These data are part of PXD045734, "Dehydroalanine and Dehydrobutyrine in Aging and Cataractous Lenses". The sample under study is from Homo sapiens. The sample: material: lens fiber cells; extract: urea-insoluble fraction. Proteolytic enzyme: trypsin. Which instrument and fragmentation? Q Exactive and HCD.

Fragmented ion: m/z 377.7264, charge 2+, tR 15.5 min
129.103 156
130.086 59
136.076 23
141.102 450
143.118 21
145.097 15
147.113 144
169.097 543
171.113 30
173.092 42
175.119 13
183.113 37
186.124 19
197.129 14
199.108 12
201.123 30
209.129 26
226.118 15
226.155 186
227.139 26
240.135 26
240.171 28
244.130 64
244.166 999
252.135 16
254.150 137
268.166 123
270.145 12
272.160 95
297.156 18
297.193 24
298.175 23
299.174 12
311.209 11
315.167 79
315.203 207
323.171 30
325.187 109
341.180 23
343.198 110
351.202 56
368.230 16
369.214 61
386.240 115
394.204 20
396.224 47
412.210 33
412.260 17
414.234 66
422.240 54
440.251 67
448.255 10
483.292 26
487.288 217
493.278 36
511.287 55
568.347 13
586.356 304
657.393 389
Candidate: PAVTAAPK (0.90)
Theoretical neutral mass: 753.4385 Da; Share of listed intensity explained: 90%; Bonds covered: 7 of 7; Order not shown by the fragments: none
Assigned peaks: 147.113 y1 | 244.166 y2 | 315.203 y3 | 386.240 y4 | 487.288 y5 | 586.356 y6 | 657.393 y7 | 169.097 b2 | 268.166 b3 | 369.214 b4 | 440.251 b5 | 511.287 b6 | 129.103 y1-H2O | 130.086 y1-NH3 | 226.155 y2-H2O | 227.139 y2-NH3 | 297.193 y3-H2O | 298.175 y3-NH3 | 368.230 y4-H2O | 568.347 y6-H2O | 351.202 b4-H2O | 422.240 b5-H2O | 493.278 b6-H2O | 141.102 a2 | 240.171 a3 | 483.292 a6 | 143.118 int AV-CO | 145.097 int TA-CO | 171.113 int AV | 173.092 int TA | 183.113 int VT-H2O | 201.123 int VT | 226.118 int TAA-H2O | 240.135 int AAP | 244.130 int TAA | 254.150 int AVT-H2O | 272.160 int AVT | 341.180 int TAAP | 343.198 int AVTA